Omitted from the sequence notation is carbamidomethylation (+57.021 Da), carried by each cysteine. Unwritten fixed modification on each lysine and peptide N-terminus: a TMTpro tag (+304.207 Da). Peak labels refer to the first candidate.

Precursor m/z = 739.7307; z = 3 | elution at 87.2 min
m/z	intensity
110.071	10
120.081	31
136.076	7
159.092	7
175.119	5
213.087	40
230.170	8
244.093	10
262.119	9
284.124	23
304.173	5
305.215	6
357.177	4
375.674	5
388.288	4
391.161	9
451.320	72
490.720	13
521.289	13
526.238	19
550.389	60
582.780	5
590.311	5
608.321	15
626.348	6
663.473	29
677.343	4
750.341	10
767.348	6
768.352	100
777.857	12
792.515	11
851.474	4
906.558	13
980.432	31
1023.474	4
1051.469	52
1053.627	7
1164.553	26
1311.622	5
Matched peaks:
y1 +K 451.320
y2 +V 550.389
y3 +L 663.473
y4 +E 792.515
y5 +N 906.558
y6 +F 1053.627
b2 +TD 521.289
b3 +S 608.321
b4 +C 768.352
b6 +PD 980.432
b7 +A 1051.469
b8 +L 1164.553
b9 +F 1311.622
b3-H2O 590.311
b4-H2O 750.341
a7 1023.474
internal-PD 213.087
internal-NE 244.093
internal-FN 262.119
internal-PDA 284.124
internal-NEL 357.177
internal-FNE 391.161
imm(F) 120.081
intact tag 305.215
Likeliest peptide: TDSCPDALFNELVK, almost certain, 99%
Mods: only the fixed ones
Formula: C85[13C]14H159N19[15N]4O31S
Monoisotopic mass: 2216.1644 Da
Mass error: +2.6 ppm
Matched intensity: 83%
Bond coverage: 11 of 13
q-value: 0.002
Protein's organism: Mus musculus
Residues the ladder does not order: T1-D2, P5-D6

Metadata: Organisms in this study: Acyrthosiphon pisum and Mus musculus. Sample details: material: tissue membrane protein fraction (pooled TMT mix of six tissues); tmt channels: kidney, heart, brain, liver, brown adipose tissue, white adipose tissue (2 replicates each), tissue mixture; extract: SDC-ACE enriched de-palmitoylated peptides; method: TMTpro labelling, high pH RP fractionation, Orbitrap Exploris 480, HCD; fraction: high pH fraction 05. Cleaved with trypsin. Fragmentation mode: HCD.